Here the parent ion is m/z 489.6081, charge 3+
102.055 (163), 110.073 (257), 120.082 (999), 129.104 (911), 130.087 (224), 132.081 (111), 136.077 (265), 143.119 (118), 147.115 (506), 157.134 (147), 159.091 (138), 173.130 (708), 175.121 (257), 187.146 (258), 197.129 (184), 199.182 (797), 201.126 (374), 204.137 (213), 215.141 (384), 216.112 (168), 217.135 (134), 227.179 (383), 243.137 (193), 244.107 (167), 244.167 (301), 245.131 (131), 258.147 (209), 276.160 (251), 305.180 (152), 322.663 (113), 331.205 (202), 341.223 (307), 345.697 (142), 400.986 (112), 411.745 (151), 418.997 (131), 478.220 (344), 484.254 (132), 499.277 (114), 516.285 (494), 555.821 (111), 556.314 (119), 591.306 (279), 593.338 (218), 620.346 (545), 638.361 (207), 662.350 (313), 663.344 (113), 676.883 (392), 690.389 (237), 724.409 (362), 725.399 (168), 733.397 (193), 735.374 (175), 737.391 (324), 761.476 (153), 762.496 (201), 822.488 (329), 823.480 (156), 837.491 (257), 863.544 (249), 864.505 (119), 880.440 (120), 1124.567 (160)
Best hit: ITKPFFAAISDEK
Chance of being right: 0.99
Elemental formula: C69H107N15O20
Monoisotopic mass: 1465.7817 Da
Intensity explained: 31%
Bond coverage: 8 of 12
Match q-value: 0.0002
Source protein: HEAT repeat-containing protein 1 (HEATR1, Q9H583)
Fragment ions: 147.115 -> y1 +K, 276.160 -> y2 +E, 478.220 -> y4 +SD, 591.306 -> y5 +I, 662.350 -> y6 +A, 880.440 -> y8 +FA, 1124.567 -> y10 +PF, 215.141 -> b2 +IT, 129.104 -> y1-H2O, 130.087 -> y1-NH3, 258.147 -> y2-H2O, 197.129 -> b2-H2O, 187.146 -> a2, 102.055 -> immonium E, 120.082 -> immonium F

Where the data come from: Taxon: Homo sapiens. Conditions of this sample: strain: HK-2; material: cells. The proteins had been digested by trypsin. Instrument and fragmentation method: Q Exactive, HCD.